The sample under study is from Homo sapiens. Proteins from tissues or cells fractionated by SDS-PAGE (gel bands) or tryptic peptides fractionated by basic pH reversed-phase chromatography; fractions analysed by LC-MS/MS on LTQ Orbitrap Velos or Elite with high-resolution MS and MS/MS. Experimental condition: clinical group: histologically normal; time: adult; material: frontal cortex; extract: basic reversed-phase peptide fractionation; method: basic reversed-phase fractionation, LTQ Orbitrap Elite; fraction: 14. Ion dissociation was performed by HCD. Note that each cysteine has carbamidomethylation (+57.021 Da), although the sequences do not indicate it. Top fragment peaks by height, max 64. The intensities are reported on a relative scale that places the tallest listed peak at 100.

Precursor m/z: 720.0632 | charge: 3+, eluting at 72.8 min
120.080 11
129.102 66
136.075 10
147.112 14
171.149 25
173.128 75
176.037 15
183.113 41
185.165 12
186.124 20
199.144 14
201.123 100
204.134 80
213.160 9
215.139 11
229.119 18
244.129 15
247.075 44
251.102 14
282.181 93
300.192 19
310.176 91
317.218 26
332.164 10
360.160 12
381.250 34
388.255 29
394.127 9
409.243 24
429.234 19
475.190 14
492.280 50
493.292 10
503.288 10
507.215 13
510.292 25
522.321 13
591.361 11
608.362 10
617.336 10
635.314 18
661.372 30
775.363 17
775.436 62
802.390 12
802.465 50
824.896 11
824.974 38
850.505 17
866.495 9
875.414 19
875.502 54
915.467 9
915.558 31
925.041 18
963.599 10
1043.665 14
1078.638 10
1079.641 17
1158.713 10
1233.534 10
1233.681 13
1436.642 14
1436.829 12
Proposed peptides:
1. (pyro)-QVVVTVLDYDKIGKNDAIGK (99%)
Formula: C97H160N24O31
Precursor mass error: -0.2 ppm
Neutral mass: 2157.168 Da
Stretches of unproven order: Q1-V3, V6-D10, K11-N15
Fragment ions:
120.080 11 unassigned
129.102 66 y1-H2O
136.075 10 imm. Y
147.112 14 y1
171.149 25 unassigned
173.128 75 unassigned
176.037 15 unassigned
183.113 41 a2
185.165 12 unassigned
186.124 20 y2-H2O
199.144 14 unassigned
201.123 100 unassigned
204.134 80 y2
213.160 9 unassigned
215.139 11 unassigned
229.119 18 unassigned
244.129 15 unassigned
247.075 44 unassigned
251.102 14 unassigned
282.181 93 a3
300.192 19 y3-NH3
310.176 91 b3
317.218 26 y3
332.164 10 unassigned
360.160 12 unassigned
381.250 34 a4
388.255 29 y4
394.127 9 int(DYD)
409.243 24 b4
429.234 19 int(TVLD)
475.190 14 unassigned
492.280 50 b5-H2O
493.292 10 unassigned
503.288 10 y5
507.215 13 unassigned
510.292 25 b5
522.321 13 y10(2+)
591.361 11 unassigned
608.362 10 unassigned
617.336 10 unassigned
635.314 18 unassigned
661.372 30 unassigned
775.363 17 unassigned
775.436 62 unassigned
802.390 12 unassigned
802.465 50 unassigned
824.896 11 unassigned
824.974 38 unassigned
850.505 17 unassigned
866.495 9 unassigned
875.414 19 unassigned
875.502 54 unassigned
915.467 9 unassigned
915.558 31 unassigned
925.041 18 unassigned
963.599 10 unassigned
1043.665 14 unassigned
1078.638 10 unassigned
1079.641 17 unassigned
1158.713 10 unassigned
1233.534 10 unassigned
1233.681 13 unassigned
1436.642 14 unassigned
1436.829 12 unassigned